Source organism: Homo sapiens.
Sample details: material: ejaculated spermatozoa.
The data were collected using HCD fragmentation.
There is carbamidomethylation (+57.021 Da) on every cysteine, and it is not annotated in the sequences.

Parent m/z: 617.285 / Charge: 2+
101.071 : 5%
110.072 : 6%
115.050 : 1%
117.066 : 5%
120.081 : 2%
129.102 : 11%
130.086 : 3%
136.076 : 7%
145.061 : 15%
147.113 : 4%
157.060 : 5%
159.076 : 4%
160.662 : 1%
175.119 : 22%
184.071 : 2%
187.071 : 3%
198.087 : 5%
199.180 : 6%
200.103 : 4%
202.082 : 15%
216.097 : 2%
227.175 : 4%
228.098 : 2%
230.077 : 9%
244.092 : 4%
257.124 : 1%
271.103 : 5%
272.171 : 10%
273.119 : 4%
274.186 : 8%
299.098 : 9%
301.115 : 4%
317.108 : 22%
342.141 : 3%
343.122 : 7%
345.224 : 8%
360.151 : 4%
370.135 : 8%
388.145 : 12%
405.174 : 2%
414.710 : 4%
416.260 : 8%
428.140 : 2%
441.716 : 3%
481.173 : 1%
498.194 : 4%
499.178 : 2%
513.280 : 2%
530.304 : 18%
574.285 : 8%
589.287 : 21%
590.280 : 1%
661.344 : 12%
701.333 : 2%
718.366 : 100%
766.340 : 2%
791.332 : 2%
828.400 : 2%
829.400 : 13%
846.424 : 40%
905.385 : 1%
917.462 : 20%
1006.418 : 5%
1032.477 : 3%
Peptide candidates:
1. SGGDAQGMNAAVR (almost certain, 99%)
Modified residues: none | Chemical formula: C47H80N18O19S | Theoretical neutral mass: 1232.5568 Da | Matched intensity: 73% | Bond coverage: 11 of 12 | Neutral mass: 1232.555 Da
Fragment assignments: Imm-Q = 101.071, int(GG) = 115.050, a2+ = 117.066, b2+ = 145.061, int(DA-CO) = 159.076, y1+ = 175.119, b3-H2O+ = 184.071, int(DA) = 187.071, int(AQ) = 200.103, b3+ = 202.082, int(GGD) = 230.077, int(GDA) = 244.092, int(AQG) = 257.124, y2+ = 274.186, b4-H2O+ = 299.098, int(GGDA) = 301.115, b4+ = 317.108, y3+ = 345.224, a5+ = 360.151, b5-H2O+ = 370.135, b5+ = 388.145, y4+ = 416.260, b6-H2O+ = 498.194, b6-NH3+ = 499.178, y5-NH3+ = 513.280, y5+ = 530.304, y6+ = 661.344, y7-NH3+ = 701.333, y7+ = 718.366, y8-NH3+ = 829.400, y8+ = 846.424, y9+ = 917.462